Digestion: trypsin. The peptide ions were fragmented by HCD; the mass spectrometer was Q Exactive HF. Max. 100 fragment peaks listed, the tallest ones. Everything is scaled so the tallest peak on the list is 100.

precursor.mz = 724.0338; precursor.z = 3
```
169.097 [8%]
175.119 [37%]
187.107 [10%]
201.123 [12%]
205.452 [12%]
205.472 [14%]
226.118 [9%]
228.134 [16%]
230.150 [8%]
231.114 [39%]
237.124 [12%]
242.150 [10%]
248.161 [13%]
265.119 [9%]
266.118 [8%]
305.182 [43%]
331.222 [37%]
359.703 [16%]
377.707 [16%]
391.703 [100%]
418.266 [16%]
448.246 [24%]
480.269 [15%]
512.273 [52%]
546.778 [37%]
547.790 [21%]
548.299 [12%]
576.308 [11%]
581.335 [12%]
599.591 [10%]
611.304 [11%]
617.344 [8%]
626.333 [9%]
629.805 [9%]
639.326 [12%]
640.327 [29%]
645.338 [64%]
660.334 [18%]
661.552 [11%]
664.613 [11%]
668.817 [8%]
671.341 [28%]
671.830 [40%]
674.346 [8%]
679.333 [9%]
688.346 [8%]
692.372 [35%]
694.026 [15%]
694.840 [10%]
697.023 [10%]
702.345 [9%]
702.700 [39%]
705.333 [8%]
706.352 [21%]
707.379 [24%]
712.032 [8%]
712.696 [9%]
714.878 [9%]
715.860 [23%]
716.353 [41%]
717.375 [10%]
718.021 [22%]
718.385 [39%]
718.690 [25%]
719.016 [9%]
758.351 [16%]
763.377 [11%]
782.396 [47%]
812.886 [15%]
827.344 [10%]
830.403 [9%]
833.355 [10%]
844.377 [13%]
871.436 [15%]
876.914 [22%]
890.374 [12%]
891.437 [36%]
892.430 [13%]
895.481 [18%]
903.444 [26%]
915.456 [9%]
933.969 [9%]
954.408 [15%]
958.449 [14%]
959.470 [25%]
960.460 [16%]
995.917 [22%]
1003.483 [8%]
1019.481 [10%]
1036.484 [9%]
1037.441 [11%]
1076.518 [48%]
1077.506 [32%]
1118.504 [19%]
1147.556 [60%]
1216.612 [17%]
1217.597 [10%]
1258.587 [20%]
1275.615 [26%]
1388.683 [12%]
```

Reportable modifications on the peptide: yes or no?
Affirmative: oxidation on M1 and propionamide on C12.

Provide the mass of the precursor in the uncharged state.
2169.080 Da, calculated as (m/z − 1.00728) × 3.

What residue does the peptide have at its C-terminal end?
K (lysine).

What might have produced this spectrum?
M[Oxidation]REIVHIQAGQC[Propionamide]GNQIGTK
ID confidence: very likely

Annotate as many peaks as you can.
y2: 248.161
y3: 305.182
y4: 418.266
y7: 717.375
y8: 891.437
y9: 1019.481
y10: 1076.518
y11: 1147.556
y12: 1275.615
y13: 1388.683
y13++: 694.840
y14++: 763.377
y17++: 933.969
b5: 645.338
b6: 782.396
b6++: 391.703
b7: 895.481
b7++: 448.246
b8++: 512.273
b9++: 547.790
b10++: 576.308
b11++: 640.327
b14++: 812.886
b15++: 876.914
y2-H2O: 230.150
y4-NH3++: 201.123
y12-NH3: 1258.587
y12-NH3++: 629.805
b18-H2O++: 1003.483
a5: 617.344
precursor-CH4SO+++: 702.700
precursor-H2O+++: 718.021
int. IQ: 242.150

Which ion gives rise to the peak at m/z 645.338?
m/z 645.338 is labelled b5, which refers to the first 5 residues (MREIV), charge 1+.

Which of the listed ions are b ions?
b5, b6, b7, b8, b9, b10, b11, b14 and b15.

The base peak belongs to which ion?
m/z 391.703 is identified as b6++, representing the first 6 residues (MREIVH), charge 2+.

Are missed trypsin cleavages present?
The sequence shows 1: after R2.